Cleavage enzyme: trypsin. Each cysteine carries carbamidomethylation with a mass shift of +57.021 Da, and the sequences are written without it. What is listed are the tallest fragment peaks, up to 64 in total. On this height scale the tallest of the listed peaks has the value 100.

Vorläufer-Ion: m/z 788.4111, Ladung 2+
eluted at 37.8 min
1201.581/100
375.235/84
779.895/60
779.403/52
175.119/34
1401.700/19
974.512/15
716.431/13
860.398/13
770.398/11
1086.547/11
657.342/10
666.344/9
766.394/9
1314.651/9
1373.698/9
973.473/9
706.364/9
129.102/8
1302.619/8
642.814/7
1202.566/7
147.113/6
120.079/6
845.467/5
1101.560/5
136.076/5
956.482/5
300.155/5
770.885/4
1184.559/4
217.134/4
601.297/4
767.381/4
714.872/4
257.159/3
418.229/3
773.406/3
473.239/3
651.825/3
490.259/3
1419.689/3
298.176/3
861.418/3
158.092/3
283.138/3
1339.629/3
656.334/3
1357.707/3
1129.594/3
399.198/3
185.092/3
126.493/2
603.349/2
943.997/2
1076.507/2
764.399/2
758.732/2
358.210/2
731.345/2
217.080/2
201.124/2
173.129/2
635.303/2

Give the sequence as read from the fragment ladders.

Precursor m/z = 788.4111, charge = 2+, neutral mass = 1574.808 Da.

Series: y; read from: C-terminus; start: water plus a proton (19.018):
y1 175.119: +156.101 = R
y3 375.235: +200.116 = possibly L/I + S, or T + V
y4 490.259: +115.024 = D
y5 603.349: +113.090 = L/I
y6 716.431: +113.082 = L/I
y7 845.467: +129.036 = E
y8 974.512: +129.045 = E
Gap between the last y ion and the whole peptide (MH+): 601.30 = residues left unassigned

The b ladder begins at 1.007 (a proton) and is read from the N-terminus:
b 731.345: +730.338 = residues left unassigned
b 860.398: +129.053 = E
b 973.473: +113.075 = L/I
b 1086.547: +113.074 = L/I
b 1201.581: +115.034 = D
b 1302.619: +101.038 = T
b 1401.700: +99.081 = V
Between the last b ion and the whole peptide (MH+ - H2O): 156.10 = R

From these steps alone: [601.30 Da]EELLDTVR. L = Leu or Ile.

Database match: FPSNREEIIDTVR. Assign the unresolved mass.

601.30: FPSNR, 601.297 by calculation
Calculated mass 1574.805 Da; observed 1574.808 Da.

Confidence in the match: 0.99
Fragment assignments:
175.119 → y1
375.235 → y3
490.259 → y4
603.349 → y5
716.431 → y6
845.467 → y7
974.512 → y8
666.344 → y11^2
714.872 → y12^2
731.345 → b6
860.398 → b7
973.473 → b8
1086.547 → b9
1201.581 → b10
601.297 → b10^2
1302.619 → b11
651.825 → b11^2
1401.700 → b12
158.092 → y1-17
257.159 → y2-17
358.210 → y3-17
473.239 → y4-17
1314.651 → y11-17
657.342 → y11-18^2
706.364 → y12-17^2
1184.559 → b10-17
642.814 → b11-18^2
217.134 → a2
1373.698 → a12
779.403 → precursor-18^2
779.895 → precursor-17^2
173.129 → internal TV-28
185.092 → internal PS
201.124 → internal TV
217.080 → internal DT
120.079 → F immonium